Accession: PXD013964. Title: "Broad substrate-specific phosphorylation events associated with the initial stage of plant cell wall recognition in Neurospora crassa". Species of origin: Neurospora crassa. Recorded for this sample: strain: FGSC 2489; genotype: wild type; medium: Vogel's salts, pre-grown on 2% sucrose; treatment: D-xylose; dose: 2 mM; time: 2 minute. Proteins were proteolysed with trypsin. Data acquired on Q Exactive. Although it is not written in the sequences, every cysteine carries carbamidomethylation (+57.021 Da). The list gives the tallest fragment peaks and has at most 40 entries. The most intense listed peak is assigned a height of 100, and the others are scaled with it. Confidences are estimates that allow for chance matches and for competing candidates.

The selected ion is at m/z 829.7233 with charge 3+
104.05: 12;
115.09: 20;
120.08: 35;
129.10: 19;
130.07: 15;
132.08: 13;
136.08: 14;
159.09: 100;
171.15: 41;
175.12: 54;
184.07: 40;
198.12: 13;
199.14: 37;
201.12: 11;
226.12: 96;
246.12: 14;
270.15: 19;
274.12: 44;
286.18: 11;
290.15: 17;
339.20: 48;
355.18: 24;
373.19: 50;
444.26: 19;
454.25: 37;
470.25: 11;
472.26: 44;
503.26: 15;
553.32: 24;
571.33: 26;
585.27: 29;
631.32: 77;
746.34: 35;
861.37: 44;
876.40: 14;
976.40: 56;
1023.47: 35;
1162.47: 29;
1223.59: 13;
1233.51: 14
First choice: VVSWVVPQLMDAWDDDGANVDR, almost certain, 99%
Chemical formula: C109H163N29O36S
Calculated mass: 2486.1536 Da
Error: -2.2 ppm
Intensity explained: 79%
Bonds covered: 13 of 21
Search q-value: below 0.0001
Precursor neutral mass: 2486.148 Da
Residues the ladder does not order: V6-D11, G17-A18, N19-V20
Interpreted peaks: imm. W (159.09); internal-PQ (226.12); y6 (631.32); y9 (976.40); y1 (175.12); internal-VSW (373.19); internal-PQL (339.20); internal-SW (274.12); b4 (472.26); y8 (861.37); a2 (171.15); b4-H2O (454.25); b2 (199.14); y7 (746.34); internal-PQLMD (585.27); y10 (1162.47); b5 (571.33); internal-VSW-H2O (355.18); b5-H2O (553.32); a4 (444.26); y2 (290.15); y4 (503.26); y11 (1233.51); internal-SW-CO (246.12); internal-PQ-CO (198.12); imm. M (104.05); b3 (286.18)